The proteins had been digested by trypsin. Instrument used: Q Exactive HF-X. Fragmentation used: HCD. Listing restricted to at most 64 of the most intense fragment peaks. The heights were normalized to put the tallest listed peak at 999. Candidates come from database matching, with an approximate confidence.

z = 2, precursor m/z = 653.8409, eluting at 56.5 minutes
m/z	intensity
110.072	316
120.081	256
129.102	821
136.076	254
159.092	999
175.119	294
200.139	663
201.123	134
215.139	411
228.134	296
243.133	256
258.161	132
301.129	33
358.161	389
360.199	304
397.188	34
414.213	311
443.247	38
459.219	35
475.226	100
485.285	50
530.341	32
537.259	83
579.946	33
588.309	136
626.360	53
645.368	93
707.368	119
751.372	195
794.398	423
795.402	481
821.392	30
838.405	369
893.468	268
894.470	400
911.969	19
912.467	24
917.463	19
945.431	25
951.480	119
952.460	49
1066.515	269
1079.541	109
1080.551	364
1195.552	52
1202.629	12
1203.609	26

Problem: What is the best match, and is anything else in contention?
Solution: NLWVSGLSSSTR 99%

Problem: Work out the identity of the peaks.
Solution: 159.09 Imm-W, 175.12 y(1), 200.14 a(2), 228.13 b(2), 397.19 b(3)-NH3, 414.21 b(3), 537.26 y(5), 588.31 y(11)-NH3²⁺, 707.37 y(7), 794.40 y(8), 893.47 y(9), 1079.54 y(10)

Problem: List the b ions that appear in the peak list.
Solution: b2 and b3.

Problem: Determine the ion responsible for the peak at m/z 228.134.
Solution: Assignment for m/z 228.134: b(2), i.e. the first 2 residues (NL), charge 1+.